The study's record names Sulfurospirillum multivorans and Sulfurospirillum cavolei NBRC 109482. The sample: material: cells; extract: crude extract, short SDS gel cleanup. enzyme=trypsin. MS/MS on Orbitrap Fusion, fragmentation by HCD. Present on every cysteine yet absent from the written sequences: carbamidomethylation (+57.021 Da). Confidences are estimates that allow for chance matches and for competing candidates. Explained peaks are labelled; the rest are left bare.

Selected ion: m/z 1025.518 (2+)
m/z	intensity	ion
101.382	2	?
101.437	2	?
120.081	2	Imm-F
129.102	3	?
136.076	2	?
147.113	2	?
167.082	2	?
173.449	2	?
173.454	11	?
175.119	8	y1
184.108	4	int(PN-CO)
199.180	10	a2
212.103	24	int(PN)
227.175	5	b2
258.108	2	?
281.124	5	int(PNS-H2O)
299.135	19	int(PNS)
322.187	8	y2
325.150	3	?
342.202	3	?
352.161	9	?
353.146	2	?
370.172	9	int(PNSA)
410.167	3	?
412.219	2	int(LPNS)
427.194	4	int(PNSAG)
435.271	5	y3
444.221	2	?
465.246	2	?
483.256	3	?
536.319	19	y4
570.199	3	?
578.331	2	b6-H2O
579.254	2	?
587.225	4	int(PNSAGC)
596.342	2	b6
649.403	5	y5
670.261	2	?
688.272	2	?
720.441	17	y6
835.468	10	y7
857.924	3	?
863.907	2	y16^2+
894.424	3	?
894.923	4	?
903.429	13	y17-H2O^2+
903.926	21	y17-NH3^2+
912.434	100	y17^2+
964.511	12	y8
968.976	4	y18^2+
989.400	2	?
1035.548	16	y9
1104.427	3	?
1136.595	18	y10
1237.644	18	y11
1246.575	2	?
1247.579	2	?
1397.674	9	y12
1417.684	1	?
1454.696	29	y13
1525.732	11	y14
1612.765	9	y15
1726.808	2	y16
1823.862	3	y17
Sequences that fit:
#1 LLPNSAGCTTAEDAITLFR 99%
Modified residues: only the fixed ones | Calculated mass: 2049.0201 Da | From protein: Thiazole synthase (thiG, A0AA86ANZ4) | Protein positions: 69-87 | Protein's organism: Sulfurospirillum multivorans | Residues whose order the peaks leave open: none